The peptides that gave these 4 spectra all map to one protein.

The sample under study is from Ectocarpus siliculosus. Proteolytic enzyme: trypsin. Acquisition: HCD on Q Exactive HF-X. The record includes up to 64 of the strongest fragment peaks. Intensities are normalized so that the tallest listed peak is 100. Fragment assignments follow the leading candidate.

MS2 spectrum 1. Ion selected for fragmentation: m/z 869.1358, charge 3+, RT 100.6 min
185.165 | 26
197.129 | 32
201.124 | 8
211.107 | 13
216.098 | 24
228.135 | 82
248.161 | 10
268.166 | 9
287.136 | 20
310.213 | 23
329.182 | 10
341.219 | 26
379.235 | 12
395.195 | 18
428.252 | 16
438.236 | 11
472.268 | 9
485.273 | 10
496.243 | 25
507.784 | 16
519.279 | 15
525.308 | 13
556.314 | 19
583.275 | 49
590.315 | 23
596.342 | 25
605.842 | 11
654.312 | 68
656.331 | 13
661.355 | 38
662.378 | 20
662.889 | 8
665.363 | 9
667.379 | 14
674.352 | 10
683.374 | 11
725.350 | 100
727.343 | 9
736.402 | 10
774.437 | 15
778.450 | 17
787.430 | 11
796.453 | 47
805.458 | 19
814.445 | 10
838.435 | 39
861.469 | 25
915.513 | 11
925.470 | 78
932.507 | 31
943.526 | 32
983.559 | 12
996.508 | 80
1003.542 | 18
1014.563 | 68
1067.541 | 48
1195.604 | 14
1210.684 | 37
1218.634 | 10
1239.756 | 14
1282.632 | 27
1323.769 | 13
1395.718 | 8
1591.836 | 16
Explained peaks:
- y2, 248.161
- y3, 395.195
- y4, 496.243
- y5, 583.275
- y6, 654.312
- y7, 725.350
- y8, 838.435
- y9, 925.470
- y10, 996.508
- y11, 1067.541
- y12, 1195.604
- y13, 1282.632
- y14, 1395.718
- y16, 1591.836
- b2, 228.135
- b3, 341.219
- b4, 428.252
- b5, 485.273
- b7, 683.374
- b8, 796.453
- b9, 943.526
- b10, 1014.563
- b12, 1210.684
- b13, 1323.769
- y5-CH4SO, 519.279
- y6-CH4SO, 590.315
- y7-CH4SO, 661.355
- y8-CH4SO, 774.437
- y9-CH4SO, 861.469
- y10-CH4SO, 932.507
- y13-CH4SO, 1218.634
- y20-H2O++, 1003.542
- b2-NH3, 211.107
- b7-H2O, 665.363
- b8-H2O, 778.450
- int. PV, 197.129
- int. LS, 201.124
- int. SQ, 216.098
- int. APV, 268.166
- int. SQA, 287.136
- int. PVI, 310.213
- int. QLS, 329.182
- int. PVISQA, 596.342
Peptide: VQLSGPTLFAPVISQAASLAASTM[Oxidation]TK
Match probability: 0.99
Close rivals: none close

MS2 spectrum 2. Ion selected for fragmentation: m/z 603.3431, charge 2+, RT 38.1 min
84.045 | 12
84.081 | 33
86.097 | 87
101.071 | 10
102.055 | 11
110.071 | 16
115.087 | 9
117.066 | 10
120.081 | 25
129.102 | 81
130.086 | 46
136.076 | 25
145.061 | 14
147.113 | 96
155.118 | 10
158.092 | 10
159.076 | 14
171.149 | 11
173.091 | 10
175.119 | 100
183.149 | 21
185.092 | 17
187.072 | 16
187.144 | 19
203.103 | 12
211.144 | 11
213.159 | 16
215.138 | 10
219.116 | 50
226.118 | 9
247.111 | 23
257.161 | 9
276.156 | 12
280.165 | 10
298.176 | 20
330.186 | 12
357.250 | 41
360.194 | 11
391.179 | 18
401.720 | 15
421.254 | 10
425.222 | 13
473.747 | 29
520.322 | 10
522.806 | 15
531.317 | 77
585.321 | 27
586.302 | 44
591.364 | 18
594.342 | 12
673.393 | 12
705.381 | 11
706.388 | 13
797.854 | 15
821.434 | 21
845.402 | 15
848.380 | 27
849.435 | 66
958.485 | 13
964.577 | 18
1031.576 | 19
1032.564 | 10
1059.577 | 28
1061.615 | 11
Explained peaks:
- y1, 147.113
- y3, 357.250
- y8, 964.577
- y9, 1061.615
- y9++, 531.317
- b2, 145.061
- b8, 849.435
- b8++, 425.222
- b9++, 473.747
- b10, 1059.577
- y1-H2O, 129.102
- y1-NH3, 130.086
- y9-NH3++, 522.806
- a2, 117.066
- a10, 1031.576
- precursor-H2O++, 594.342
- int. PPRPWA, 705.381
- imm K-NH3, 84.081
- imm L/I, 86.097
Peptide: GSPPRPWAPIK
Match probability: 0.99
Close rivals: none close

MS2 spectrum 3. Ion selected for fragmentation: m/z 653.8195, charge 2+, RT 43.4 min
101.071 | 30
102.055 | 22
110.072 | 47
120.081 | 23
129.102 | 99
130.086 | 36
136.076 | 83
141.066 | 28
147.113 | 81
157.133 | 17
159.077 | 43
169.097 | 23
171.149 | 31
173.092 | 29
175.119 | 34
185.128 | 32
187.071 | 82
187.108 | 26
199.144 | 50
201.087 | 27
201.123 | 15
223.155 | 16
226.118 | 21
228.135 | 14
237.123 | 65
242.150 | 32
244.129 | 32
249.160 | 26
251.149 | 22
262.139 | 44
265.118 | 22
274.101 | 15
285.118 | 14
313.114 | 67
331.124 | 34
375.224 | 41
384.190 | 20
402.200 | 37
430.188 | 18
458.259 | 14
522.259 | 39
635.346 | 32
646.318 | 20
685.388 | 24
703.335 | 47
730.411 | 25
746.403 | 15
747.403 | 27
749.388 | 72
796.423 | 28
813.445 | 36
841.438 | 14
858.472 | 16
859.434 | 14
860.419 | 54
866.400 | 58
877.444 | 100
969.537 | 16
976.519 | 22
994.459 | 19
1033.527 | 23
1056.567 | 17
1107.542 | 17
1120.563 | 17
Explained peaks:
- y1, 147.113
- y2, 262.139
- y3, 375.224
- y4, 522.259
- y5, 635.346
- y6, 749.388
- y7, 877.444
- y8, 976.519
- y9, 1033.527
- y10, 1120.563
- b2, 187.071
- b3, 274.101
- b4, 331.124
- b5, 430.188
- y1-H2O, 129.102
- y1-NH3, 130.086
- y2-H2O, 244.129
- y4-CH4SO, 458.259
- y6-CH4SO, 685.388
- y7-CH4SO, 813.445
- y7-H2O, 859.434
- y7-NH3, 860.419
- y9-CH4SO, 969.537
- y10-CH4SO, 1056.567
- b4-H2O, 313.114
- a2, 159.077
- a5, 402.200
- int. VQ, 228.135
- imm Q, 101.071
Peptide: ADSGVQNLM[Oxidation]LDK
Match probability: 0.99
Close rivals: none close

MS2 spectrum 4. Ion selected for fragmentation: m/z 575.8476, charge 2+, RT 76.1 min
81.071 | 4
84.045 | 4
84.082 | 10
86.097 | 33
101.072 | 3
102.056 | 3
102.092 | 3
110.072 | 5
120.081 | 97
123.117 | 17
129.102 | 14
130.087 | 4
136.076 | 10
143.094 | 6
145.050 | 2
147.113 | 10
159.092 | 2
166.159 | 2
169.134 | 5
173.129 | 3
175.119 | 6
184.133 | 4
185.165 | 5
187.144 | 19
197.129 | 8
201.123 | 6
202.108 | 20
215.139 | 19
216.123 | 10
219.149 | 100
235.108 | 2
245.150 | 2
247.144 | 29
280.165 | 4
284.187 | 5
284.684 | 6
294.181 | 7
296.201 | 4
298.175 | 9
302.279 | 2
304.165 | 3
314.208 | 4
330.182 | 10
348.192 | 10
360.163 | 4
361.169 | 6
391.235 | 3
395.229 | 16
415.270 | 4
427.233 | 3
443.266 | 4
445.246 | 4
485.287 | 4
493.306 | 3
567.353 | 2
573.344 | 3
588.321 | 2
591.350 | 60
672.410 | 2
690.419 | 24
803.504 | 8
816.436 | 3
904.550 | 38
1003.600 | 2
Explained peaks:
- y1, 147.113
- y2, 294.181
- y3, 395.229
- y5, 591.350
- y6, 690.419
- y7, 803.504
- y8, 904.550
- b2, 247.144
- b3, 348.192
- y1-H2O, 129.102
- y1-NH3, 130.087
- y5-H2O, 573.344
- y6-H2O, 672.410
- y9-H2O++, 493.306
- b3-H2O, 330.182
- b4-H2O, 443.266
- a2, 219.149
- int. VP-CO, 169.134
- int. VT-CO, 173.129
- int. TI-CO, 187.144
- int. VP, 197.129
- int. VT, 201.123
- int. TI, 215.139
- int. PVT-H2O, 280.165
- int. PVT, 298.175
- int. VTI, 314.208
- int. PVTF, 445.246
- imm K-NH3, 84.082
- imm L/I, 86.097
- imm F, 120.081
Peptide: FVTIVPVTFK
Match probability: 0.99
Close rivals: none close

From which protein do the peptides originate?
N/a (Copine, D7FXN0).

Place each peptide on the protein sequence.
FVTIVPVTFK (71-80), GSPPRPWAPIK (200-210), ADSGVQNLMLDK (255-266), VQLSGPTLFAPVISQAASLAASTMTK (395-420).

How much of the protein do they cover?
The covered part amounts to 59 of 630 residues (9%).